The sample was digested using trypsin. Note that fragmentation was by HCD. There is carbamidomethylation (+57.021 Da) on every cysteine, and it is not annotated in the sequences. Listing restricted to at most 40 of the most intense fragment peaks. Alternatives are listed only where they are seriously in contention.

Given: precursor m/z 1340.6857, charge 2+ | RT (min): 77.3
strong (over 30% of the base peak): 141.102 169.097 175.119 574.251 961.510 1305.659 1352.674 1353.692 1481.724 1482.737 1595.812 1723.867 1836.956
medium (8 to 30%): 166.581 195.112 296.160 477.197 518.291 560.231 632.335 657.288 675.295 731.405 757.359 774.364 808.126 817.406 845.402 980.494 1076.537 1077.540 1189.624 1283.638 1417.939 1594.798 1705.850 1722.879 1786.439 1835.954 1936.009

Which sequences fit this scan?
APPTYDTVLQLEYLDMVVNETLR
Probability: 90%

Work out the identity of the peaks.
y1 175.119, y4 518.291, y5 632.335, y6 731.405, y8 961.510, y9 1076.537, y10 1189.624, y11 1352.674, y12 1481.724, y13 1594.798, y14 1722.879, y15 1835.954, b2 169.097, b8 845.402, y14-NH3 1705.850, a2 141.102, a8 817.406, internal-PP 195.112, internal-PPT 296.160, internal-PTYD 477.197, internal-PPTYD 574.251, internal-PPTYDT 675.295, y9 13C 1077.540, y12 13C 1482.737

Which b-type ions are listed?
b2 and b8.

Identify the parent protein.
Cytochrome P450 3A7 (CYP3A7, P24462), residues 343 to 365.